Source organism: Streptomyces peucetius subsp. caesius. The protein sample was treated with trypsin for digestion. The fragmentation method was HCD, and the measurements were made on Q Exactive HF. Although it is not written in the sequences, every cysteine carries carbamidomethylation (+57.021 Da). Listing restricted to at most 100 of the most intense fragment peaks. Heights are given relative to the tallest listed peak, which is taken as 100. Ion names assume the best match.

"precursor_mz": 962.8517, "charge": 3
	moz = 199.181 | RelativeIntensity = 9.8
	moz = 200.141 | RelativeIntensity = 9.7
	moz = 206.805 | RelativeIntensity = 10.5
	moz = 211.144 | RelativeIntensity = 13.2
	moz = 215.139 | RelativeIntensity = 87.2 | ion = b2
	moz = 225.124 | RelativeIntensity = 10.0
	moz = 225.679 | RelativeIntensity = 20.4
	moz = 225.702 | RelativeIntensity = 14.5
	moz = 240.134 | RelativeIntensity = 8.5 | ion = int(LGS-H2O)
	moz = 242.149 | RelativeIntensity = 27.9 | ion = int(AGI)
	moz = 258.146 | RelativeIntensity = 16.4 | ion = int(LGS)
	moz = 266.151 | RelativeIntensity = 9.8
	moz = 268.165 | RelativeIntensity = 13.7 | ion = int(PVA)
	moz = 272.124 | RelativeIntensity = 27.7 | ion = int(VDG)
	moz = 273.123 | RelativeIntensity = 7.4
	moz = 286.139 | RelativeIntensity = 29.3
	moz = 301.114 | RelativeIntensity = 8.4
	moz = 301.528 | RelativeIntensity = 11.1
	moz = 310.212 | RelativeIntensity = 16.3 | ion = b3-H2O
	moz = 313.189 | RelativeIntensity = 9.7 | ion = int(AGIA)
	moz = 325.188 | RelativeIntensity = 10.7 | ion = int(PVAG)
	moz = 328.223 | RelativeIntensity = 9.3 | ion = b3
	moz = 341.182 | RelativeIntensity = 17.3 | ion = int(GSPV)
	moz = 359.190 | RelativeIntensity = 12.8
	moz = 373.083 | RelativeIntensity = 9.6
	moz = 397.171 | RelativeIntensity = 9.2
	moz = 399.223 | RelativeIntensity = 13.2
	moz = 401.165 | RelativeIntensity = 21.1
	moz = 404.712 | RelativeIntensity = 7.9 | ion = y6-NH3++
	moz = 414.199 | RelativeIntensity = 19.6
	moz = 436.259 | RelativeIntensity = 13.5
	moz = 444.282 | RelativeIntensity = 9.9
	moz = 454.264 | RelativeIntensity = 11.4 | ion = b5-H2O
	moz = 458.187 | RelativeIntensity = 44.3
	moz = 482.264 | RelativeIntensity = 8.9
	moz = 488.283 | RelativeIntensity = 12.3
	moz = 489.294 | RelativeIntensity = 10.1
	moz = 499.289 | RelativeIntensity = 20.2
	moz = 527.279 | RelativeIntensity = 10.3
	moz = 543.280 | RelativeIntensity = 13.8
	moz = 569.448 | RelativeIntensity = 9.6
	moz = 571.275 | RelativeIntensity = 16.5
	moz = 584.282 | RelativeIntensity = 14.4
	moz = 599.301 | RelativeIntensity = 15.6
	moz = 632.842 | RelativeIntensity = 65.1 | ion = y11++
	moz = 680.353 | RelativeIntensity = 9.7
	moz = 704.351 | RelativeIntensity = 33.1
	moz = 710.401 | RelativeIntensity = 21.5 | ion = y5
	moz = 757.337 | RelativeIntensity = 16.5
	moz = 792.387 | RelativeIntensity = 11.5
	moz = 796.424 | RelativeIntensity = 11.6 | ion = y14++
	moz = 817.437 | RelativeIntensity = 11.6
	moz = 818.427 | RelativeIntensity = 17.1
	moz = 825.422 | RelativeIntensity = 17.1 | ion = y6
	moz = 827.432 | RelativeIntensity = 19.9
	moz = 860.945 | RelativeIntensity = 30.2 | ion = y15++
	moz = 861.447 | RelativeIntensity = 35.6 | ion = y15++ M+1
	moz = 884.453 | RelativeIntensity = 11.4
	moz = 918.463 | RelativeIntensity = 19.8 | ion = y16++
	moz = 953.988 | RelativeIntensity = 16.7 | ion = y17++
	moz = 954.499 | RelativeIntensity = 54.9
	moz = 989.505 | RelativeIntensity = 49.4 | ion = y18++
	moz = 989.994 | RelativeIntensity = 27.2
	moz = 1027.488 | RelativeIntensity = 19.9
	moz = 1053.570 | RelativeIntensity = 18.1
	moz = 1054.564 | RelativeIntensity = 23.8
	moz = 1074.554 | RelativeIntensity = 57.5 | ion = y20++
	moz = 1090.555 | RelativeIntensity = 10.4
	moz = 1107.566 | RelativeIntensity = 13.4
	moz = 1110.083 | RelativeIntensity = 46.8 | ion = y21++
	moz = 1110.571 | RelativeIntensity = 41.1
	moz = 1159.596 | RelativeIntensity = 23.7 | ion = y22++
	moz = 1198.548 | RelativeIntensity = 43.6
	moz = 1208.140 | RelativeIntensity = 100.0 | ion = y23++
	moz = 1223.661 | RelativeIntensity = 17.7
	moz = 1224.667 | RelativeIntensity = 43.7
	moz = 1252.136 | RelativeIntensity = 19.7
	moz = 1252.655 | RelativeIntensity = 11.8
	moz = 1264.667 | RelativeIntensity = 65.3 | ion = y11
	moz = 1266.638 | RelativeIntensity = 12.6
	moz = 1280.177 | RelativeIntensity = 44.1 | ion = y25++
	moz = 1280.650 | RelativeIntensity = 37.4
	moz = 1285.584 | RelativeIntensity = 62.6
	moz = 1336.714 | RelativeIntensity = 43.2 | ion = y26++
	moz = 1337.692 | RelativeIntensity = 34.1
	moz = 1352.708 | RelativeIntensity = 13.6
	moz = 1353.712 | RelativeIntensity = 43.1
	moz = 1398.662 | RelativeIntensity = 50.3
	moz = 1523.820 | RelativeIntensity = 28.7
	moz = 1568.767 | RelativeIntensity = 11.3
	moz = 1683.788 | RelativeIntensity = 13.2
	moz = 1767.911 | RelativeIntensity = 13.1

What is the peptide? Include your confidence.
TILGSPVAGIAADEIVDGTPAIDEIHRR
Chance of being right: 99%
Lower-ranked matches: -

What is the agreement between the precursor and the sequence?
A theoretical m/z of 962.8488 puts the error at +3.0 ppm.

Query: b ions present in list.
b2 and b3.

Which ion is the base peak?
Ion y23++ is the peak at m/z 1208.140: the last 23 residues (PVAGIAADEIVDGTPAIDEIHRR), charge 2+.

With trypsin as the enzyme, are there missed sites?
1; cleavage was missed after R27.